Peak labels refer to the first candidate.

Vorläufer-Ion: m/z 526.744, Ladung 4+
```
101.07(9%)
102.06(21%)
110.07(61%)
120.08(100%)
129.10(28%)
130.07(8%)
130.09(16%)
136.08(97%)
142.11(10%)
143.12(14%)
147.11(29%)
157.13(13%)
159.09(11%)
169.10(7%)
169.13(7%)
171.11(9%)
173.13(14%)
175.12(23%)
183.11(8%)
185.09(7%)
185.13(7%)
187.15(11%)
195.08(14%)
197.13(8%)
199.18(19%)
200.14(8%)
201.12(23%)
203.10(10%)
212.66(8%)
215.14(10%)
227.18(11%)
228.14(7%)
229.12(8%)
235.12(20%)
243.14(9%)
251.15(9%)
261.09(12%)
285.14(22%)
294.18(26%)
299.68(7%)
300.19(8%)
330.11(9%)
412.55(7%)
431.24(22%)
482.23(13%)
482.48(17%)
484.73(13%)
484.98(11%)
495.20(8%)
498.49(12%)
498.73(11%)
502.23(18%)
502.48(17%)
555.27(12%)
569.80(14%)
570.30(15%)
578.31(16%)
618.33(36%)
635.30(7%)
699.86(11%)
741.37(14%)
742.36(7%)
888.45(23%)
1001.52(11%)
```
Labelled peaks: y1 +K = 147.11, y2 +F = 294.18, y3 +H = 431.24, y4 +F = 578.31, y5 +Y = 741.37, y6 +F = 888.45, y7 +I = 1001.52, y8²⁺ +H = 569.80, y9²⁺ +P = 618.33, y9³⁺ = 412.55, y10²⁺ +Y = 699.86, y1-H2O = 129.10, y1-NH3 = 130.09, b2-NH3 = 195.08, int(PH) = 235.12, int(HI) = 251.15, int(FH) = 285.14, immonium E = 102.06, immonium H = 110.07, immonium F = 120.08, immonium Y = 136.08, y8²⁺+i = 570.30
Candidate peptides:
1) NPM(ox)EAM(ox)YPHIFYFHFK (confident)
PTMs: oxidation on M3 and oxidation on M6
Molecular formula: C101H134N22O24S2
Theoretical neutral mass: 2102.9383 Da
Intensity explained: 57%
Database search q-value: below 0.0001
Neutral mass: 2102.947 Da

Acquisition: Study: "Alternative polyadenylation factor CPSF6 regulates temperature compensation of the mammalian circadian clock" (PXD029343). Sample origin: Homo sapiens. Experimental condition: strain: U-2 OS; material: cells. Enzymatic digestion was performed using trypsin. MS2 spectra: HCD, acquired on Q Exactive HF.